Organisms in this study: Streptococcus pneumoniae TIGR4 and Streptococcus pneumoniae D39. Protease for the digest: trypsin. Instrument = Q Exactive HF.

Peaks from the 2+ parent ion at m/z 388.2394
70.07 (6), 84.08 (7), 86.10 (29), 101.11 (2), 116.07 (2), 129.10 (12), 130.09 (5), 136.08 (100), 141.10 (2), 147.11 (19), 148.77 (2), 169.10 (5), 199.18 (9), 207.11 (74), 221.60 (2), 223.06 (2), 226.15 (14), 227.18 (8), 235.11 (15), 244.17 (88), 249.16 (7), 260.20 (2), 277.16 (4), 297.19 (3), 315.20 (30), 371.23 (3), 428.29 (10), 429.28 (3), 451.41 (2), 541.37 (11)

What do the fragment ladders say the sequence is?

At charge 2+, a precursor m/z of 388.2394 gives a neutral mass of 774.464 Da.

y series, read from the C-terminus, starting from water plus a proton (19.018):
y1 147.11: +128.09 = K
y2 244.17: +97.06 = P
y3 315.20: +71.03 = A
y4 428.29: +113.09 = L/I
y5 541.37: +113.08 = L/I
Interval from the last y ion to the full peptide (MH+): 234.10 = a gap (could be A + Y, or F + S, or H + P, in either order)

Reading, N- to C-terminus: [234.10 Da]LLAPK (unresolved stretches are given as masses). L is written for L/I.

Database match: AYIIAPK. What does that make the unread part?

234.10: AY, 234.100 by calculation
Whole peptide: calculated 774.464 Da, measured 774.464.

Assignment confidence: very high
What each peak is:
147.11: y1
244.17: y2
315.20: y3
428.29: y4
541.37: y5
235.11: b2
129.10: y1-H2O
130.09: y1-NH3
226.15: y2-H2O
297.19: y3-H2O
207.11: a2
141.10: internal AP-CO
169.10: internal AP
249.16: internal YI-CO
277.16: internal YI
70.07: imm(P)
84.08: imm(K-NH3)
86.10: imm(L/I)
101.11: imm(K)
136.08: imm(Y)